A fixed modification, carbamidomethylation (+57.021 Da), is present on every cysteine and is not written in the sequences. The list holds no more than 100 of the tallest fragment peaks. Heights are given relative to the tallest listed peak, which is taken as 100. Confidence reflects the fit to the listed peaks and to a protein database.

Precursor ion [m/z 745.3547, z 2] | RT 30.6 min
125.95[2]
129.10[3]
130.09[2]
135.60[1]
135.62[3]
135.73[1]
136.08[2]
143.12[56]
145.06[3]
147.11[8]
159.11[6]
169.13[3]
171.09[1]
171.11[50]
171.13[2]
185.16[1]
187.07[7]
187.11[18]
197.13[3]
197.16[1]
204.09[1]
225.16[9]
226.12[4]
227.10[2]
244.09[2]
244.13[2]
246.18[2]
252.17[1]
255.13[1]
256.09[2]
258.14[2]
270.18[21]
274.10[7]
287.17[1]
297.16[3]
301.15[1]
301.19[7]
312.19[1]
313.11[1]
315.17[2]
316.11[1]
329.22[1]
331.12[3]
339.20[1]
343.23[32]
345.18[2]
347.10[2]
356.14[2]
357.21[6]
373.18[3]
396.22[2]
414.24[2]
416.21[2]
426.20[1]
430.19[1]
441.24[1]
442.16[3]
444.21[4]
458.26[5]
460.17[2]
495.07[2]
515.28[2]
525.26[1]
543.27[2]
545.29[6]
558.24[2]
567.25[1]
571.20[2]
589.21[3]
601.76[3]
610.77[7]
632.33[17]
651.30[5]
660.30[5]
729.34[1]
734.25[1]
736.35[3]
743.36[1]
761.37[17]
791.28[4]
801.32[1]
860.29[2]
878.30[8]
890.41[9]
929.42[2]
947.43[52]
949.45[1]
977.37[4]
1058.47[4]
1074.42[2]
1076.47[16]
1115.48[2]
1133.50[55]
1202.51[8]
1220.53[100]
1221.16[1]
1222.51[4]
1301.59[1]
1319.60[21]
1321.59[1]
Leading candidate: GIVSGEGEESSDPVK (confidence 99%)
Calculated monoisotopic mass: 1488.6944 Da; Precursor error: +0.3 ppm; Cleavages seen: 13 of 14; Source protein: 2,3-bisphosphoglycerate-independent phosphoglycerate mutase (AO090005001300, Q2UQD0); Residues: 214-228; Protein's organism: Aspergillus oryzae; Residues the ladder does not order: G1-I2
Interpreted peaks: 129.10 (y1-H2O), 130.09 (y1-NH3), 143.12 (a2), 145.06 (internal-SG), 147.11 (y1), 159.11 (internal-VS-CO), 169.13 (internal-PV-CO), 171.11 (b2), 187.07 (internal-GE), 187.11 (internal-VS), 197.13 (internal-PV), 226.12 (internal-VSG-H2O), 244.09 (internal-GEG), 244.13 (internal-VSG), 246.18 (y2), 252.17 (b3-H2O), 256.09 (internal-SGE-H2O), 270.18 (b3), 274.10 (internal-SGE), 316.11 (internal-EGE), 329.22 (a4), 339.20 (b4-H2O), 343.23 (y3), 357.21 (b4), 396.22 (b5-H2O), 414.24 (b5), 441.24 (y4-NH3), 458.26 (y4), 515.28 (a6), 525.26 (b6-H2O), 543.27 (b6), 545.29 (y5), 558.24 (y11-H2O^2), 567.25 (y11^2), 601.76 (y12-H2O^2), 610.77 (y12^2), 632.33 (y6), 651.30 (y13-H2O^2), 660.30 (y13^2), 729.34 (b8), 736.35 (parent-H2O^2), 743.36 (y7-H2O), 761.37 (y7), 890.41 (y8), 929.42 (y9-H2O), 947.43 (y9), 1058.47 (y10-H2O), 1076.47 (y10), 1115.48 (y11-H2O), 1133.50 (y11), 1202.51 (y12-H2O), 1220.53 (y12), 1301.59 (y13-H2O), 1319.60 (y13)

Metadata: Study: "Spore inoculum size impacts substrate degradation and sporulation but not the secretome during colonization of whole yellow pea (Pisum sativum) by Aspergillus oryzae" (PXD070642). Organisms in this study: Lathyrus oleraceus and Aspergillus oryzae RIB40. Proteins were digested with trypsin. Acquisition instrument: Orbitrap Exploris 480.